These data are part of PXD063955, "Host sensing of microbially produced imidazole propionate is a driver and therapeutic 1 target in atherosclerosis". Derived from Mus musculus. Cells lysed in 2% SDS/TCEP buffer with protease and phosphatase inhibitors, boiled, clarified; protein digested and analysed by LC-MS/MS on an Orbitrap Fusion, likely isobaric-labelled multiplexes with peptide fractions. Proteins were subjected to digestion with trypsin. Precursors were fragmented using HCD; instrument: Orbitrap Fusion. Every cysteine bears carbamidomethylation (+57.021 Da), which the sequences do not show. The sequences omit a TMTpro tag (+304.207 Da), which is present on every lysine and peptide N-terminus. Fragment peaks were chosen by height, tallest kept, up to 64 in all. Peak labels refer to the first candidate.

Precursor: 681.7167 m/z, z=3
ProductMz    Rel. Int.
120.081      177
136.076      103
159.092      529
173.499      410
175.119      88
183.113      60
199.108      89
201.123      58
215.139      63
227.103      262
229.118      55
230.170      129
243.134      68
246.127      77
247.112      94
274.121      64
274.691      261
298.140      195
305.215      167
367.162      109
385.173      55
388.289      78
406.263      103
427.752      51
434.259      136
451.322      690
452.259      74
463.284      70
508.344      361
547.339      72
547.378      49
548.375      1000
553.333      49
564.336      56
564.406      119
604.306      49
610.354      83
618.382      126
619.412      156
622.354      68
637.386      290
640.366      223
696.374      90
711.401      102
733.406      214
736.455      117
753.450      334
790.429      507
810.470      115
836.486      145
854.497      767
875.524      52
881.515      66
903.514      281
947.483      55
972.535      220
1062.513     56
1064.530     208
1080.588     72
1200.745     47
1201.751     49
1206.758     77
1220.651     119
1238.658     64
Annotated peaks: 548.38 = y2; 854.50 = b5; 451.32 = y1; 159.09 = imm W; 753.45 = b4; 227.10 = internal PE; 274.69 = y2++; 640.37 = b3; 298.14 = internal PEA; 120.08 = imm F; 305.22 = cleaved tag; 619.41 = y3; 836.49 = b5-H2O; 1220.65 = b9-H2O; 406.26 = b1; 199.11 = internal TP; 1080.59 = b7; 622.35 = b3-H2O; 274.12 = internal SW; 1238.66 = b9; 215.14 = internal LT; 183.11 = internal SL-H2O; 201.12 = internal SL; 385.17 = internal PEAS; 553.33 = b2
Putative peptide: TFSLTPEASWAPK
Estimated confidence: almost certain, 99%
Alternatives: none
Error: -2.5 ppm; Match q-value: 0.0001; Source protein: CD109 antigen (Cd109, Q8R422); Residues: 518-530; Precursor neutral mass: 2042.128 Da; Order not shown by the fragments: P6-E7, A8-S9